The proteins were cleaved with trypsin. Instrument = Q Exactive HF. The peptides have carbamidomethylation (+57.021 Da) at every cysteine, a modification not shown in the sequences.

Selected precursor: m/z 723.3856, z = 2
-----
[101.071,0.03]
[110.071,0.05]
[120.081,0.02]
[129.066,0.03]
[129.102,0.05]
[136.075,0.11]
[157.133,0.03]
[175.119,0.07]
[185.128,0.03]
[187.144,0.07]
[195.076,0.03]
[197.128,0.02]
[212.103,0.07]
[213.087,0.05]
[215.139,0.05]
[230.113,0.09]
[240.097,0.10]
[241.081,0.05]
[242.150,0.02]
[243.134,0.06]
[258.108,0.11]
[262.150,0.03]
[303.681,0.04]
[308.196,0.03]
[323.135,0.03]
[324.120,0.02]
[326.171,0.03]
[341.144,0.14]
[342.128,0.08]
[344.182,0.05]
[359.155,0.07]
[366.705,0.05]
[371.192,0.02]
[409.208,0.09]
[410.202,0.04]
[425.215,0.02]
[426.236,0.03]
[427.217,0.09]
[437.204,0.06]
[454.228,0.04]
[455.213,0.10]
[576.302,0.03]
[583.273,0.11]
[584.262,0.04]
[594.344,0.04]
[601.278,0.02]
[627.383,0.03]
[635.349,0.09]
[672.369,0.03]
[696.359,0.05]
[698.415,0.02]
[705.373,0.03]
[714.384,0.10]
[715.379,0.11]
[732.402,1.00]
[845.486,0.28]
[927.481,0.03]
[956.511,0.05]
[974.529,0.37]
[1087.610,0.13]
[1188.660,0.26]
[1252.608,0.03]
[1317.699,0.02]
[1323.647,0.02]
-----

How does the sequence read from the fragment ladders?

Precursor: m/z 723.3856; charge: 2+; neutral mass: 1444.757 Da.

In the y series, reading runs from the C-terminus and begins at water plus a proton (19.018):
y1 175.119: +156.101 = R
y2 262.150: +87.031 = S
y3 425.215: +163.065 = Y
y5 635.349: +210.134 = tentatively L/I + P, order unknown
y6 732.402: +97.053 = P
y7 845.486: +113.084 = L/I
y8 974.529: +129.043 = E
y9 1087.610: +113.081 = L/I
y10 1188.660: +101.050 = T
y11 1317.699: +129.039 = E
The whole peptide (MH+) lies 128.06 above the last y ion, matching Q

b ions read from the N-terminal end; the starting point is a proton (1.007):
b2 258.108: +257.101 = tentatively A + W, or C(+57.02) + P, or E + Q, order unknown
b3 359.155: +101.047 = T
b5 601.278: +242.123 = tentatively E + L/I, or K + N, order unknown

What the steps support is QETLELP[gap 210.134]YSR; they leave the rest open. Leu and Ile weigh the same, so both are written L.

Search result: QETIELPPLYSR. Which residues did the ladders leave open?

- PL: calculated 210.137, observed 210.134
Its calculated mass is 1444.756 Da, and the precursor gives 1444.757.

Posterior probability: 0.99
Identified fragments:
a_1	101.071
immonium Y	136.075
y_1	175.119
int(TI-CO)	187.144
int(TI-H2O)	197.128
int(TI)	215.139
a_2	230.113
b_2-H2O	240.097
b_2-NH3	241.081
int(IE)	243.134
b_2	258.108
y_2	262.150
int(LPP)	308.196
int(ETI-H2O)	326.171
b_3-H2O	341.144
b_3-NH3	342.128
int(ETI)	344.182
b_3	359.155
y_6 2+	366.705
y_3	425.215
b_4-H2O	454.228
b_4-NH3	455.213
b_5-H2O	583.273
b_5	601.278
y_5	635.349
b_6-H2O	696.359
precursor-H2O 2+	714.384
y_6-NH3	715.379
y_6	732.402
y_7	845.486
y_8-H2O	956.511
y_8	974.529
y_9	1087.610
y_10	1188.660
y_11	1317.699